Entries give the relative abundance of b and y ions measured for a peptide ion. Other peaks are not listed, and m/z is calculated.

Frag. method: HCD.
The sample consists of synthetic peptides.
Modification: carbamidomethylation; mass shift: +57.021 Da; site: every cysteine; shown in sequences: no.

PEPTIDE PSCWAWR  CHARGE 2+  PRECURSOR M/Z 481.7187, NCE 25
865.377 -> 1.000 y6
778.345 -> 0.700 y5
618.315 -> 0.410 y4
185.092 -> 0.270 b2
432.235 -> 0.210 y3
175.119 -> 0.160 y1
389.676 -> 0.120 y5^2
345.123 -> 0.110 b3
361.198 -> 0.110 y2
602.239 -> 0.050 b5
531.202 -> 0.040 b4
433.192 -> 0.020 y6^2
788.318 -> 0.020 b6

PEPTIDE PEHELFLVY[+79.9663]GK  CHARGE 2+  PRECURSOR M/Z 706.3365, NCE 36
447.164 -> 1.000 y3
546.232 -> 0.440 y4
806.385 -> 0.310 y6
659.316 -> 0.290 y5
919.469 -> 0.290 y7
593.289 -> 0.280 y9^2
204.134 -> 0.270 y2
493.204 -> 0.230 b4
753.357 -> 0.230 b6
364.162 -> 0.190 b3
606.288 -> 0.180 b5
866.441 -> 0.160 b7
147.113 -> 0.140 y1
1048.511 -> 0.100 y8
227.103 -> 0.050 b2
1185.570 -> 0.050 y9
965.509 -> 0.040 b8
1208.539 -> 0.010 b9

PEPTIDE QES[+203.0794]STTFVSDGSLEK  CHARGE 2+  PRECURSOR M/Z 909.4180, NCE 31
735.352 -> 1.000 y7
834.420 -> 0.620 y8
981.489 -> 0.590 y9
1082.536 -> 0.530 y10
533.293 -> 0.460 y5
258.108 -> 0.350 b2
1183.584 -> 0.240 y11
648.320 -> 0.190 y6
1270.616 -> 0.170 y12
276.155 -> 0.100 y2
147.113 -> 0.070 y1
780.867 -> 0.070 y13^2
389.239 -> 0.060 y3
476.271 -> 0.050 y4
845.389 -> 0.020 y14^2

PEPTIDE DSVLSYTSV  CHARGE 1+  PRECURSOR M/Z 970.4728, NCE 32
302.135 -> 1.000 b3
415.219 -> 0.333 b4
502.251 -> 0.270 b5
306.166 -> 0.254 y3
203.066 -> 0.222 b2
205.118 -> 0.222 y2
766.362 -> 0.048 b7
469.229 -> 0.032 y4
665.314 -> 0.032 b6

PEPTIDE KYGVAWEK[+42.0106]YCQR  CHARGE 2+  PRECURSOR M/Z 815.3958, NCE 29
1182.536 -> 1.000 y8
1111.499 -> 0.780 y7
1338.626 -> 0.700 y10
925.420 -> 0.490 y6
1501.689 -> 0.330 y11
796.377 -> 0.320 y5
448.255 -> 0.200 b4
626.271 -> 0.200 y4
463.208 -> 0.150 y3
519.293 -> 0.150 b5
292.166 -> 0.130 b2
1281.604 -> 0.130 y9
705.372 -> 0.110 b6
751.348 -> 0.090 y11^2
556.253 -> 0.080 y7^2
834.414 -> 0.080 b7
175.119 -> 0.070 y1
303.178 -> 0.050 y2
1004.520 -> 0.050 b8
349.187 -> 0.040 b3
1167.583 -> 0.030 b9
591.772 -> 0.020 y8^2
1327.614 -> 0.020 b10

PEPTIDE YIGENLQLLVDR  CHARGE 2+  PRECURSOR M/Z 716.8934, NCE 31
1156.632 -> 1.000 y10
743.441 -> 0.310 y6
970.568 -> 0.240 y8
277.155 -> 0.200 b2
615.382 -> 0.200 y5
502.298 -> 0.170 y4
175.119 -> 0.160 y1
856.525 -> 0.140 y7
389.214 -> 0.130 y3
290.146 -> 0.110 y2
334.176 -> 0.080 b3
1099.611 -> 0.080 y9
463.219 -> 0.030 b4
1269.716 -> 0.030 y11
577.262 -> 0.020 b5
635.362 -> 0.020 y11^2
690.346 -> 0.020 b6
818.404 -> 0.020 b7
931.488 -> 0.020 b8

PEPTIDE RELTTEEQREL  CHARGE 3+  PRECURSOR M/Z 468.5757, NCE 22
674.347 -> 1.000 y5
545.304 -> 0.635 y4
601.330 -> 0.539 b5
730.373 -> 0.500 b6
500.283 -> 0.461 b4
636.813 -> 0.423 b10^2
803.389 -> 0.365 y6
132.102 -> 0.231 y1
399.235 -> 0.231 b3
417.246 -> 0.212 y3
452.722 -> 0.115 y7^2
337.677 -> 0.096 y5^2
572.291 -> 0.096 b9^2
859.416 -> 0.096 b7
365.690 -> 0.077 b6^2
402.198 -> 0.077 y6^2
273.156 -> 0.058 y4^2
904.437 -> 0.058 y7

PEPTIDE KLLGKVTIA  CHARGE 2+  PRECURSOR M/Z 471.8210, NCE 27
701.456 -> 1.000 y7
814.540 -> 0.547 y8
427.297 -> 0.480 b8^2
588.372 -> 0.293 y6
242.186 -> 0.280 b2
740.503 -> 0.267 b7
203.139 -> 0.253 y2
355.270 -> 0.240 b3
639.455 -> 0.200 b6
540.387 -> 0.107 b5
412.292 -> 0.080 b4
370.755 -> 0.067 b7^2
304.187 -> 0.040 y3
853.587 -> 0.040 b8
531.350 -> 0.027 y5

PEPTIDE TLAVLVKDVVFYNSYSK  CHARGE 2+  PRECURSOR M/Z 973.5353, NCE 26
1349.674 -> 1.000 y11
1221.579 -> 0.720 y10
1448.742 -> 0.600 y12
908.415 -> 0.480 y7
498.329 -> 0.440 b5
286.176 -> 0.410 b3
866.469 -> 0.400 y15^2
1561.826 -> 0.350 y13
385.245 -> 0.330 b4
781.417 -> 0.260 y13^2
761.346 -> 0.250 y6
830.951 -> 0.250 y14^2
1007.483 -> 0.240 y8
597.397 -> 0.220 b6
1106.552 -> 0.210 y9
234.145 -> 0.200 y2
1038.656 -> 0.200 b10
598.283 -> 0.190 y5
939.587 -> 0.180 b9
1185.724 -> 0.130 b11
147.113 -> 0.120 y1
215.139 -> 0.120 b2
397.208 -> 0.120 y3
484.240 -> 0.120 y4
840.519 -> 0.110 b8
923.011 -> 0.100 y16^2
1462.830 -> 0.090 b13
724.875 -> 0.070 y12^2
1348.787 -> 0.060 b12

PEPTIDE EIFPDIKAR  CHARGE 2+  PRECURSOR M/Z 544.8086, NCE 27
699.415 -> 1.000 y6
423.745 -> 0.700 y7^2
350.211 -> 0.490 y6^2
243.134 -> 0.380 b2
846.483 -> 0.370 y7
487.335 -> 0.120 y4
602.362 -> 0.100 y5
390.202 -> 0.060 b3
374.251 -> 0.050 y3
175.119 -> 0.030 y1
480.287 -> 0.030 y8^2
246.156 -> 0.020 y2
301.685 -> 0.020 y5^2
422.234 -> 0.020 b7^2

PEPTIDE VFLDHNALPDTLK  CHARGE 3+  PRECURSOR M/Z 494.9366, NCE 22
618.833 -> 1.000 y11^2
692.367 -> 0.570 y12^2
573.324 -> 0.390 y5
247.144 -> 0.170 b2
797.394 -> 0.110 b7
562.291 -> 0.090 y10^2
399.201 -> 0.080 b7^2
287.166 -> 0.070 y5^2
504.777 -> 0.070 y9^2
361.245 -> 0.030 y3
455.743 -> 0.030 b8^2
686.408 -> 0.030 y6
757.445 -> 0.020 y7
871.488 -> 0.020 y8
910.478 -> 0.020 b8
147.113 -> 0.010 y1
363.682 -> 0.010 b6^2

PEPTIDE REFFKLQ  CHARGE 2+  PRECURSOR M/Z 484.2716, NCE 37
708.383 -> 1.000 b5
147.076 -> 0.980 y1
580.288 -> 0.720 b4
433.219 -> 0.290 b3
411.237 -> 0.240 b6^2
260.160 -> 0.210 y2
286.151 -> 0.140 b2
821.467 -> 0.100 b6
354.695 -> 0.030 b5^2
388.255 -> 0.030 y3

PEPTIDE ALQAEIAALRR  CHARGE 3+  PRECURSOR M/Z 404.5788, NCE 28
514.304 -> 1.000 y9^2
450.275 -> 0.540 y8^2
350.235 -> 0.100 y6^2
185.128 -> 0.090 b2
414.756 -> 0.090 y7^2
570.846 -> 0.070 y10^2
175.119 -> 0.050 y1
293.693 -> 0.050 y5^2
313.187 -> 0.020 b3
586.378 -> 0.020 y5